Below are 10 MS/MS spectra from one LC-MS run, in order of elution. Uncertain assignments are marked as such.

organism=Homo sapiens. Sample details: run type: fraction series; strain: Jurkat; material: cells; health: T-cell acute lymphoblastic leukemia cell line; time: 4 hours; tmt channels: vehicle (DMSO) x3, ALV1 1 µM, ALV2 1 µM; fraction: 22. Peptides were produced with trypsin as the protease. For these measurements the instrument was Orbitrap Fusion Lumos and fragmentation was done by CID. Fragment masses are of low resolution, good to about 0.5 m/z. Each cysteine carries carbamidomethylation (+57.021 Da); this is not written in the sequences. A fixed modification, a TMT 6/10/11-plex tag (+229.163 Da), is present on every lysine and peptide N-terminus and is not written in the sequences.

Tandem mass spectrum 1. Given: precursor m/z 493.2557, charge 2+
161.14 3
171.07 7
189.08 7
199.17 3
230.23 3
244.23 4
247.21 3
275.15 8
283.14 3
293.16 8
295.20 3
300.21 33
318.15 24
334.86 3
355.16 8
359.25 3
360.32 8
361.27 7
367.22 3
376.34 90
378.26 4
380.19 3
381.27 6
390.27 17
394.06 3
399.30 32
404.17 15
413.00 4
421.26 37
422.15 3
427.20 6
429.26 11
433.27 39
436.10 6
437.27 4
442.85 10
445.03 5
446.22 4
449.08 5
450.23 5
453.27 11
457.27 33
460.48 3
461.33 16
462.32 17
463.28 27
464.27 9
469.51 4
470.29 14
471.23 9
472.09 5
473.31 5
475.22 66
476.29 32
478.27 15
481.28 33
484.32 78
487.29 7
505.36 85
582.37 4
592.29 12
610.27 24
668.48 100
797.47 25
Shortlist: not identified

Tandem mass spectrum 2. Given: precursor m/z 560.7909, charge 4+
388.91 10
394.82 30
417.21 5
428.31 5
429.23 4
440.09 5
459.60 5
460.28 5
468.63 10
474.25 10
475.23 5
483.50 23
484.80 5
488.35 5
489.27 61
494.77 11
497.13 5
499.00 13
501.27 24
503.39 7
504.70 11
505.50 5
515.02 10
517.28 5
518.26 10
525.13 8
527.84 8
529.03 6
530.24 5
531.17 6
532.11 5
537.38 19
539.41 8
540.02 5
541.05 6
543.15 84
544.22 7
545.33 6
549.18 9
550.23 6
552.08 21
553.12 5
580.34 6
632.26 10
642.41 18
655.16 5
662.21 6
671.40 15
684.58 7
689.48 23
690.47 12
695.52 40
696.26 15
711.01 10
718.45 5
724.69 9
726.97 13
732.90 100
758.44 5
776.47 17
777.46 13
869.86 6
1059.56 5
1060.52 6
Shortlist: no confident match

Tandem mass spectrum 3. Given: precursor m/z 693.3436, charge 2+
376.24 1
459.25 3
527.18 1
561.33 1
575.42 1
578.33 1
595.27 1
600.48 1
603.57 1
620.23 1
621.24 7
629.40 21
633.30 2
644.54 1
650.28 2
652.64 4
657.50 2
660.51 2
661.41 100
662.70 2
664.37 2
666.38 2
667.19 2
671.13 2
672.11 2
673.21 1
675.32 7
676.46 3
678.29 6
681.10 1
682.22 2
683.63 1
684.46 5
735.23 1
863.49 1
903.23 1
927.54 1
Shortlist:
- NDM(ox)EQM(ox)K, 90%
Protein: RNA-binding protein 10 (RBM10, P98175)
Marked peaks: 459.25 = b2, 684.46 = prec-H2O++

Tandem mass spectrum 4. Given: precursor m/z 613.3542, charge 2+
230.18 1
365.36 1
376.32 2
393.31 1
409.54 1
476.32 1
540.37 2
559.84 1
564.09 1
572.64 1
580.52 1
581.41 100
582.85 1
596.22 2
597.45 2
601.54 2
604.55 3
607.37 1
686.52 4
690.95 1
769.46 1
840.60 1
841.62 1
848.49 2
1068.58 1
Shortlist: no peptide assigned

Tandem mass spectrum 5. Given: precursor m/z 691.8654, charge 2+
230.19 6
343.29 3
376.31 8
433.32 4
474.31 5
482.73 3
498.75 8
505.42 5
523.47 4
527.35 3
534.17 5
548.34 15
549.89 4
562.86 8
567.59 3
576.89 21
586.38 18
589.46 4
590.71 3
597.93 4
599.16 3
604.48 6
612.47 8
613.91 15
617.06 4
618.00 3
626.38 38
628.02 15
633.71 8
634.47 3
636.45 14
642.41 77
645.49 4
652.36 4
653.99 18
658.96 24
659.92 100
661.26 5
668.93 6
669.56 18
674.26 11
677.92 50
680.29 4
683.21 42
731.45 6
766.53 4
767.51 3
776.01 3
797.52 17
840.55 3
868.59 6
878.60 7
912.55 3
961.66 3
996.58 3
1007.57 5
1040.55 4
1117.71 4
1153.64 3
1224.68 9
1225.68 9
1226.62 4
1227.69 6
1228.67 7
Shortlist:
- ETEAAM(ox)EK, 30%
- something else, 70%
Marked peaks: 376.31 = y1, 505.42 = y2, 589.46 = b3, 642.41 = b4-H2O, 652.36 = y3, 683.21 = prec-H2O++, 731.45 = b5, 878.60 = b6

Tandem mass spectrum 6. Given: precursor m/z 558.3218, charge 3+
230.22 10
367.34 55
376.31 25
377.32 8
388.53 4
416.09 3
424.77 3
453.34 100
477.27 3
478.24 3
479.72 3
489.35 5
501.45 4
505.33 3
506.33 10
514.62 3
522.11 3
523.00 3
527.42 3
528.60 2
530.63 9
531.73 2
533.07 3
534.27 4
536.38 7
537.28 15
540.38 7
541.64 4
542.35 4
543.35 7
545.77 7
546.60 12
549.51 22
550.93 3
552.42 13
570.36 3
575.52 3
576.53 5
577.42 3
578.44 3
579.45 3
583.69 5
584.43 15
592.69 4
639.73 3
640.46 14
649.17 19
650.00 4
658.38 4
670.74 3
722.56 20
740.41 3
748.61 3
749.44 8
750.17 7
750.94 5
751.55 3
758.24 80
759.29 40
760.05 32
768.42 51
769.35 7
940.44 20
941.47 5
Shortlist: no peptide assigned

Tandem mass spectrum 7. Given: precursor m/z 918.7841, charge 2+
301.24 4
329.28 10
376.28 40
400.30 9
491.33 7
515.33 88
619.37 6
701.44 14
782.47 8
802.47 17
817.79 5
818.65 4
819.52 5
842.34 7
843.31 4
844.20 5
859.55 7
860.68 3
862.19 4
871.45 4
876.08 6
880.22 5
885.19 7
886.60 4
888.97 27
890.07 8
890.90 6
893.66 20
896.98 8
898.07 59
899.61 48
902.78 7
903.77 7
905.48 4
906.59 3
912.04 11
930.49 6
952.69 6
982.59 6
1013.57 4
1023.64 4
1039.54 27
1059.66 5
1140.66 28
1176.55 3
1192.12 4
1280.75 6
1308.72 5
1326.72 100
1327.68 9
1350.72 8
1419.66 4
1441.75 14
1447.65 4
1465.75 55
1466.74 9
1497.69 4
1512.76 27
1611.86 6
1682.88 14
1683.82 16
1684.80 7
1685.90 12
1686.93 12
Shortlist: no reliable match

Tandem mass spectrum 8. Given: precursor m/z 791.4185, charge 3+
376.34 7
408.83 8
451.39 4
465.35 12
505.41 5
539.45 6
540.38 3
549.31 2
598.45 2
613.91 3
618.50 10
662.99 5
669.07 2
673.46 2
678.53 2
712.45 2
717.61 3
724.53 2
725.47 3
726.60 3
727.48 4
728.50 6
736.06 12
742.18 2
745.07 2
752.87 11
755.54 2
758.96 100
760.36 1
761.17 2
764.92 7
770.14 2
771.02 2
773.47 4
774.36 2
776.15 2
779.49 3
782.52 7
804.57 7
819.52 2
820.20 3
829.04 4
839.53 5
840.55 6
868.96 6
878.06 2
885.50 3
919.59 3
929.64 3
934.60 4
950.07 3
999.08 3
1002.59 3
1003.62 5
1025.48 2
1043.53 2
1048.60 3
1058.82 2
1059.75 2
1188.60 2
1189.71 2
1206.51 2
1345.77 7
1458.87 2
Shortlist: not identified

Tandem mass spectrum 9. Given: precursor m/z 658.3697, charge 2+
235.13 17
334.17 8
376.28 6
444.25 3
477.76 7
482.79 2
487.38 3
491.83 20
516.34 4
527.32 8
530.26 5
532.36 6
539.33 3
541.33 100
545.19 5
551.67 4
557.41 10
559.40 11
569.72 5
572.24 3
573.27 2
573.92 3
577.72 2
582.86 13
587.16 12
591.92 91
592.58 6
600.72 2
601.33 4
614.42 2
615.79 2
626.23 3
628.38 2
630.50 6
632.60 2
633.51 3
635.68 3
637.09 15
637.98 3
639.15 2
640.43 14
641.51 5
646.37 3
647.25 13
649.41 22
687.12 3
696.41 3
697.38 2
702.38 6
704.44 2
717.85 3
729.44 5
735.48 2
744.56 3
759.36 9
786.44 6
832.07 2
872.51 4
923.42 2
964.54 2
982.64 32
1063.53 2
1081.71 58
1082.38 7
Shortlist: unassigned

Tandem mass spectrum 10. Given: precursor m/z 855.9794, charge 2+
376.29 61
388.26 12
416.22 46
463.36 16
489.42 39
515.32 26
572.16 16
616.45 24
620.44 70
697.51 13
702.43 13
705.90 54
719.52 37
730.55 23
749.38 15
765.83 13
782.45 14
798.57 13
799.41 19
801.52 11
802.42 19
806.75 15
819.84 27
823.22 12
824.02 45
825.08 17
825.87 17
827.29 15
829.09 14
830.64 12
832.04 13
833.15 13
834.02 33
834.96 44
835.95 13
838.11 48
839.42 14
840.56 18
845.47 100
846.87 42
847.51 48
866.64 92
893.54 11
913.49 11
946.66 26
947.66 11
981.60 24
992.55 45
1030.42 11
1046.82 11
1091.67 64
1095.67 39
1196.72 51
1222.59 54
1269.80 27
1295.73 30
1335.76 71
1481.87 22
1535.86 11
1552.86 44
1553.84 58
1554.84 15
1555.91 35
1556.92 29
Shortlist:
- GSIYDFYFIK, 40%
- something else, 60%
Marked peaks: 376.29 = y1, 489.42 = y2, 782.45 = y4-NH3, 799.41 = y4, 846.87 = prec-H2O++, 946.66 = y5, 947.66 = y5 iso1, 1222.59 = b8, 1335.76 = b9